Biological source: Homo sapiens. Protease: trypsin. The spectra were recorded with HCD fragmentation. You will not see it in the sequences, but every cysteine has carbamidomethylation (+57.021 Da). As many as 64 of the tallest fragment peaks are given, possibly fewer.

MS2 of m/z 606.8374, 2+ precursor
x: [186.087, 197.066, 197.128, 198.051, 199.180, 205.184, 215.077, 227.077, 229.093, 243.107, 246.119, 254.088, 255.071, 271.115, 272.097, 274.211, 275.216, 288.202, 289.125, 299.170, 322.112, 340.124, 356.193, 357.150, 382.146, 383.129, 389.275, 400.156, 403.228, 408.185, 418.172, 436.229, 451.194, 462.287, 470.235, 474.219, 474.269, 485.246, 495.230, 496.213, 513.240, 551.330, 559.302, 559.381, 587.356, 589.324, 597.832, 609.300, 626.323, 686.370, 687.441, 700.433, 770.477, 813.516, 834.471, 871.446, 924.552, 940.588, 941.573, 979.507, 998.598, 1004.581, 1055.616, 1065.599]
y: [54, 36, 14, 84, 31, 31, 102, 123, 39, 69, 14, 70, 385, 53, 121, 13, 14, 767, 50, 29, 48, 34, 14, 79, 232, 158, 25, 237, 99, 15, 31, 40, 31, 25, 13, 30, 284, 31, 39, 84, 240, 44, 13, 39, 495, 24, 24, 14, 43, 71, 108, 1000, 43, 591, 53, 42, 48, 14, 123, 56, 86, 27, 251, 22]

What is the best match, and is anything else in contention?
[+43.0058]-NGGQILIADLR
P(correct): 99%

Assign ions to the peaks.
186.087 int GQ | 197.066 b2-H2O | 198.051 b2-NH3 | 215.077 b2 | 243.107 int GGQ | 254.088 b3-H2O | 255.071 b3-NH3 | 272.097 b3 | 288.202 y2 | 299.170 int GQI | 356.193 int GGQI | 382.146 b4-H2O | 383.129 b4-NH3 | 400.156 b4 | 403.228 y3 | 462.287 y8-H2O(2+) | 474.269 y4 | 485.246 a5 | 495.230 b5-H2O | 496.213 b5-NH3 | 513.240 b5 | 597.832 prec-H2O(2+) | 609.300 b6-NH3 | 626.323 b6 | 700.433 y6 | 813.516 y7 | 924.552 y8-NH3 | 941.573 y8 | 998.598 y9 | 1055.616 y10

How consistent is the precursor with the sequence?
With a calculated m/z of 606.8384, the error comes to -1.6 ppm.

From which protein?
Protein SEC13 homolog (SEC13, P55735), residues 44 to 54.

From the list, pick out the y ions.
y2, y3, y4, y6, y7, y8, y9 and y10.

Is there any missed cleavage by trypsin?
No missed sites.